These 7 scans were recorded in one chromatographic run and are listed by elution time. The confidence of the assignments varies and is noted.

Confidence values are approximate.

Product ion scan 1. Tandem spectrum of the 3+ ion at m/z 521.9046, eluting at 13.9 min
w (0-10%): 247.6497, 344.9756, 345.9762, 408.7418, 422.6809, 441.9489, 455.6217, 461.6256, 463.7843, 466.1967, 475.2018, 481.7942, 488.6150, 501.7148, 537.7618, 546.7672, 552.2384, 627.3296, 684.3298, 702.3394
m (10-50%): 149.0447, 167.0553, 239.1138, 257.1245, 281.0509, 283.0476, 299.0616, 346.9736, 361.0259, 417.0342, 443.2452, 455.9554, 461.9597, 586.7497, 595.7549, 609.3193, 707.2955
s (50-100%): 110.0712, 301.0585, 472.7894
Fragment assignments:
y2 +HT: 257.12
y7: 702.34
y11 2+: 595.75
b7 2+: 475.20
y2-H2O: 239.11
y7-H2O: 684.33
y11-H3PO4 2+: 546.77
y11-H2O 2+: 586.75
b3-H3PO4: 443.25
b5-H3PO4: 627.33
b5-H2O: 707.30
b6-H2O 2+: 422.68
b7-H2O 2+: 466.20
b8-H2O 2+: 501.71
b9-H2O 2+: 552.24
H immonium: 110.07
Possible identities:
* (+229.16)-GSS(+79.97)PSHSATSVHT (confidence 0.80)
* (+229.16)-GS(+79.97)SPSHSATSVHT (confidence 0.15)
Protein's organism: Homo sapiens

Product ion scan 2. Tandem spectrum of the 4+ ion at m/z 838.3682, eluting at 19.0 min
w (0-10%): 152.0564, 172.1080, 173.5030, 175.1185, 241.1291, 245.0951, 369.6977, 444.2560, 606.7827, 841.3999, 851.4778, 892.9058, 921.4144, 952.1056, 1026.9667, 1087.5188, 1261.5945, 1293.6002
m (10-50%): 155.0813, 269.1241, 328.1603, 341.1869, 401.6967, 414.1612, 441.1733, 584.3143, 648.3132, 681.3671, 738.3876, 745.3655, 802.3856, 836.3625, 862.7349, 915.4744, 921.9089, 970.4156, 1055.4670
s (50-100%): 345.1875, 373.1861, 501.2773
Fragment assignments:
y1 +R: 175.12
b4: 745.37
Possible identities:
* (+229.16)-QEEEALLSEMDVT(+79.97)GQ(+0.98)AFEDMQEQNIR (confidence 0.10)
* (+229.16)-QEEEALLSEMDVT(+79.97)GQAFEDMQEQ(+0.98)NIR (confidence 0.10)
* (+229.16)-QEEEALLSEMDVT(+79.97)GQAFEDMQ(+0.98)EQNIR (confidence 0.05)
* (+229.16)-QEEEALLSEMDVT(+79.97)GQAFEDMQEQN(+0.98)IR (confidence 0.05)

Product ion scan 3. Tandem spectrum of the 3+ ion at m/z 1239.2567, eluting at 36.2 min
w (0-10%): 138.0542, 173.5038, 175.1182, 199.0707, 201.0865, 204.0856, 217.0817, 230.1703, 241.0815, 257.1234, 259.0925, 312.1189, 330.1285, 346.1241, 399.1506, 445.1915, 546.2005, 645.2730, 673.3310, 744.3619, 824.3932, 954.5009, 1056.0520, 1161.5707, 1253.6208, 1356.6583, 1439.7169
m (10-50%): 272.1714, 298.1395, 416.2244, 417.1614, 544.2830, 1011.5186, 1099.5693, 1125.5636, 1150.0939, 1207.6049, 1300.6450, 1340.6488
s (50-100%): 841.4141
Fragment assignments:
y1 +R: 175.12
y2 +P: 272.17
y4 +GS: 416.22
y5 +Q: 544.28
y6 +E: 673.33
y7 +A: 744.36
y8 +P: 841.41
y9 +L: 954.50
y10 +G: 1011.52
y11 +N: 1125.56
y12 +Q: 1253.62
y13 +S: 1340.65
y14 +V: 1439.72
y18 2+: 1056.05
y19 2+ +S: 1099.57
y20 2+ +T: 1150.09
y21 2+ +D: 1207.60
y22 2+ +W: 1300.65
b4: 445.19
b6 +AE: 645.27
y8-NH3: 824.39
b3-H2O: 298.14
internal-SE-H2O: 199.07
internal-EA: 201.09
internal-SE: 217.08
internal-EE-H2O: 241.08
internal-QQ: 257.12
internal-EE: 259.09
internal-EEA-H2O: 312.12
internal-EEA: 330.13
internal-SEE: 346.12
internal-SEEA: 417.16
intact tag: 230.17
Possible identities:
* VSEEAESQQQWDTSK(+229.16)GEQVSQNGLPAEQGSPR (confidence 0.99)
Modified residues: a TMT 6/10/11-plex tag on K15 | Protein's organism: Homo sapiens | Stretches of unproven order: V1-E4, A5-E6, S7-Q10, K15-Q18, G29-S30

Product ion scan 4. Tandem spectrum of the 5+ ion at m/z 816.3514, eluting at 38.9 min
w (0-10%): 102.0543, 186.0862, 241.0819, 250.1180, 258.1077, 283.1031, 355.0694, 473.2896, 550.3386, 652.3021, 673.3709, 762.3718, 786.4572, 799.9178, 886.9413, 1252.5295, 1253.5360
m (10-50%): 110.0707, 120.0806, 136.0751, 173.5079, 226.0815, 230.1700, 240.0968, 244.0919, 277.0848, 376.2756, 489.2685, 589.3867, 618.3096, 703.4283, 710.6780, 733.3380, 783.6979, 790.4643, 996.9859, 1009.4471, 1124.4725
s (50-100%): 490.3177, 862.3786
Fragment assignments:
y1 +K(+229.16): 376.28
y2 +N: 490.32
y3 +V: 589.39
y4 +N: 703.43
y5 +S: 790.46
b2 +(+229.16)-MQ: 489.27
b3 +E: 618.31
b4 +D: 733.34
b5 +E: 862.38
b6 +F: 1009.45
b7 +D: 1124.47
b8 +Q: 1252.53
y2-NH3: 473.29
internal-QG: 186.09
internal-QE-H2O: 240.10
internal-DQ: 244.09
internal-QE: 258.11
internal-EM(+15.99): 277.08
E immonium: 102.05
F immonium: 120.08
intact tag: 230.17
b8 M+1: 1253.54
Possible identities:
* (+229.16)-MQEDEFDQGNQEQEDNSNAEM(+15.99)EEENASNVNK(+229.16) selected as M+1 (confidence 0.85)
Modified residues: a TMT 6/10/11-plex tag on the N-terminus, oxidation on M21 and a TMT 6/10/11-plex tag on K31 | Protein's organism: Homo sapiens | Stretches of unproven order: M1-Q2, G9-A26

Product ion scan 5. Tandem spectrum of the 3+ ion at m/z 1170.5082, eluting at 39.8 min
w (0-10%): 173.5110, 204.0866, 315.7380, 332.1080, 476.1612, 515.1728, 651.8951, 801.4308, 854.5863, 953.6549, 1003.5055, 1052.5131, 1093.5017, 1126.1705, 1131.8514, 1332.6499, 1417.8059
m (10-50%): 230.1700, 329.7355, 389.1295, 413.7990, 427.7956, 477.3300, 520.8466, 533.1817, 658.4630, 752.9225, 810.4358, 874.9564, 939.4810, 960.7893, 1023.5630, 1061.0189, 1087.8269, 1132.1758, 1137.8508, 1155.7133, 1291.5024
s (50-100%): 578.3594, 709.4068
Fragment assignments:
b2 +(+229.16)-AK(+229.16): 658.46
b2 2+: 329.74
b4 +PV: 854.59
b4 2+: 427.80
b5 +V: 953.65
b5 2+: 477.33
b6 2+ +S: 520.85
b7 +D: 1155.71
b7 2+: 578.36
b8 2+ +F: 651.90
b9 +D: 1417.81
b9 2+: 709.41
b10 2+ +S: 752.92
b11 2+ +D: 810.44
b12 2+ +E: 874.96
b13 2+ +E: 939.48
b14 2+ +Q: 1003.51
b15 2+ +D: 1061.02
y3-H3PO4: 332.11
y4-H3PO4: 389.13
y5-H3PO4: 476.16
y6-H3PO4: 533.18
y12-H3PO4: 1291.50
b11-H2O 2+: 801.43
b15-NH3 2+: 1052.51
p-H3PO4 3+: 1137.85
intact tag: 230.17
Possible identities:
* (+229.16)-AK(+229.16)PVVSDFDSDEEQDEREQSEGSGT(+79.97)DD (confidence 0.80)
* (+229.16)-AK(+229.16)PVVSDFDSDEEQDEREQSEGS(+79.97)GTDD (confidence 0.15)
Protein's organism: Homo sapiens

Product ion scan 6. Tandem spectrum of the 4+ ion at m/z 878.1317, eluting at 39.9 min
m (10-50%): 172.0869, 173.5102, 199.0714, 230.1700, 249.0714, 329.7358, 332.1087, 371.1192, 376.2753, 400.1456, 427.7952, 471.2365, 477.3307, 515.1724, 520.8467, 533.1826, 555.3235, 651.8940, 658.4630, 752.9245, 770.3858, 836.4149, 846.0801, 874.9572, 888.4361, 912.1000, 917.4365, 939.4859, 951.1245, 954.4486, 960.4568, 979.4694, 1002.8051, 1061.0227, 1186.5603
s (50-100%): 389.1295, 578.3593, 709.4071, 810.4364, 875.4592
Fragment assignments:
y2 +DD: 249.07
b2 +(+229.16)-AK(+229.16): 658.46
b2 2+: 329.74
b4 2+ +PV: 427.80
b5 2+ +V: 477.33
b6 2+ +S: 520.85
b7 2+ +D: 578.36
b8 2+ +F: 651.89
b9 2+ +D: 709.41
b10 2+ +S: 752.92
b11 2+ +D: 810.44
b12 2+ +E: 874.96
b13 2+ +E: 939.49
b15 2+ +QD: 1061.02
b19 3+: 888.44
b20 3+ +S: 917.44
b21 3+ +E: 960.46
b22 3+ +G: 979.47
y3-H3PO4: 332.11
y4-H3PO4: 389.13
y6-H3PO4: 533.18
intact tag: 230.17
b12 2+ M+1: 875.46
Possible identities:
* (+229.16)-AK(+229.16)PVVSDFDSDEEQDEREQSEGSGT(+79.97)DD (confidence 0.75)
* (+229.16)-AK(+229.16)PVVSDFDSDEEQDEREQS(+79.97)EGSGTDD (confidence 0.15)
* (+229.16)-AK(+229.16)PVVSDFDSDEEQDEREQSEGS(+79.97)GTDD (confidence 0.10)
Protein's organism: Homo sapiens

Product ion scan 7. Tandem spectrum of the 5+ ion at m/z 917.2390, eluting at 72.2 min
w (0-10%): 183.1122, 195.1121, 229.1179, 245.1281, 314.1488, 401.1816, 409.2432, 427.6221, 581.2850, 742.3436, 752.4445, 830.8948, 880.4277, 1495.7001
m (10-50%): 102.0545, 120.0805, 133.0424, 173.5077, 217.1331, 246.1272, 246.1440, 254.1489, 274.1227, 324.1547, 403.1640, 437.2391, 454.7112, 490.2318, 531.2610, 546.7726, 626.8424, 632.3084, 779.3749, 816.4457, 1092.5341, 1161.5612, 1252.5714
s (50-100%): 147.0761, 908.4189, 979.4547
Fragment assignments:
y1 +Q: 147.08
y2 +V: 246.14
y26 2+: 1495.70
b3 +(+229.16)-ADD: 531.26
b4 +T: 632.31
b5 +F: 779.37
b6 +E: 908.42
b7 +A: 979.45
b8 +L: 1092.53
b9 +C(+57.02): 1252.57
y2-NH3: 229.12
a6: 880.43
internal-PP: 195.11
internal-PF-CO: 217.13
internal-PF: 245.13
internal-LC(+57.02)-CO: 246.13
internal-LC(+57.02): 274.12
internal-PPE: 324.15
internal-C(+57.02)IE: 403.16
internal-PPEL: 437.24
internal-PDVM(+15.99)K(+229.16): 816.45
E immonium: 102.05
F immonium: 120.08
C(cam) immonium: 133.04
Possible identities:
* (+229.16)-ADDTFEALC(+57.02)IEPFSSPPELPDVM(+15.99)K(+229.16)PQDSGSSANEQAVQ selected as M+1 (confidence 0.40)
* (+229.16)-ADDTFEALC(+57.02)IEPFSSP(+15.99)PELPDVMK(+229.16)PQDSGSSANEQAVQ selected as M+1 (confidence 0.10)
* (+229.16)-ADDTFEALC(+57.02)IEPFSSPP(+15.99)ELPDVMK(+229.16)PQDSGSSANEQAVQ selected as M+1 (confidence 0.10)
* (+229.16)-ADDTFEALC(+57.02)IEPFSSPPELPDVMK(+229.16)P(+15.99)QDSGSSANEQAVQ selected as M+1 (confidence 0.10)

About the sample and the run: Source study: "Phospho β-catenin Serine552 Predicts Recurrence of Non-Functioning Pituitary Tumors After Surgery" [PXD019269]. Sample origin: Homo sapiens. Phosphoproteomic comparison of non-functioning pituitary neuroendocrine tumours grouped as non-invasive/non-recurrent, invasive and recurrent, aiming to find phosphorylation markers of recurrence after surgery. Tumour lysates were pooled per subgroup, TMT 4-plex labelled, combined, fractionated into 12 fractions and each fraction run in duplicate. Recorded for this sample: material: pituitary tumour tissue; clinical group: non-functioning pituitary tumour; extract: TiO2 phosphopeptide enrichment; tmt channels: non-invasive/non-recurrent (126), invasive (127, 129), recurrent (130); fraction: bRPLC fraction 2. The digesting enzyme was trypsin. For these measurements the instrument was LTQ Orbitrap and fragmentation was done by HCD.